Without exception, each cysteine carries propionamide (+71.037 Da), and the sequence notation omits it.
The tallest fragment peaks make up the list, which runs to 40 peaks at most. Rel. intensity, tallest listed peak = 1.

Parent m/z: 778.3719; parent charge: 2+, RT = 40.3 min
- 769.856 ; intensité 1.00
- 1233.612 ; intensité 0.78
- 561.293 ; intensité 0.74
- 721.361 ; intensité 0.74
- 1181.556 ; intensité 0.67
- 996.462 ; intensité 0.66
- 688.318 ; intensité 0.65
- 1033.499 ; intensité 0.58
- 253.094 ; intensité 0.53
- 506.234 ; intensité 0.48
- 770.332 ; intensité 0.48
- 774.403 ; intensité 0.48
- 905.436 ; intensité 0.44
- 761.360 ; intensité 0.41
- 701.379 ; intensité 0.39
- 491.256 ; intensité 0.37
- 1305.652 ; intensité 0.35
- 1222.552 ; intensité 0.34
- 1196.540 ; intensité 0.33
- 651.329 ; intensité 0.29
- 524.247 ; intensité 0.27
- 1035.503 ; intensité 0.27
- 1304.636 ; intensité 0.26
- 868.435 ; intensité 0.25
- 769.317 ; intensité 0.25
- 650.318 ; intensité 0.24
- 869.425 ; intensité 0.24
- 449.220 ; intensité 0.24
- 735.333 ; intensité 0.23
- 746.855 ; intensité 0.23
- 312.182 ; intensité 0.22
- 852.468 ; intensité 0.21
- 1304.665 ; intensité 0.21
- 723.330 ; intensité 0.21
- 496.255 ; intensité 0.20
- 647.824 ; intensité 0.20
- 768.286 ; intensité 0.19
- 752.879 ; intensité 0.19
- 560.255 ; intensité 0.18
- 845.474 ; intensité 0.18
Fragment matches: b5 560.255, y11^2 647.824, y5 650.318, b6 688.318, y6 721.361, precursor-17^2 769.856, y7 868.435, y10 1181.556
Assignment: SCIGQQFAQM[Oxidation]EVK, secure, 99%
Chemical formula: C65H106N18O22S2
Theoretical neutral mass: 1554.7170 Da
Intensity explained: 26%
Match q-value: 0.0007
From protein: Cholesterol 24-hydroxylase (CYP46A1, Q9Y6A2)
Residues: 436-448
Organism: Homo sapiens
Order taken from the database: S1-C2, G4-Q5, Q9-K13

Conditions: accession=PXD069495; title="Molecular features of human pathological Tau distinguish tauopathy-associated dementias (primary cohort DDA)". The sample was obtained from Homo sapiens. Recorded for this sample: material: cerebral cortex; clinical group: chronic traumatic encephalopathy; extract: sarkosyl-insoluble fraction. Proteins were subjected to digestion with trypsin. Measurements were performed with timsTOF Pro as the instrument.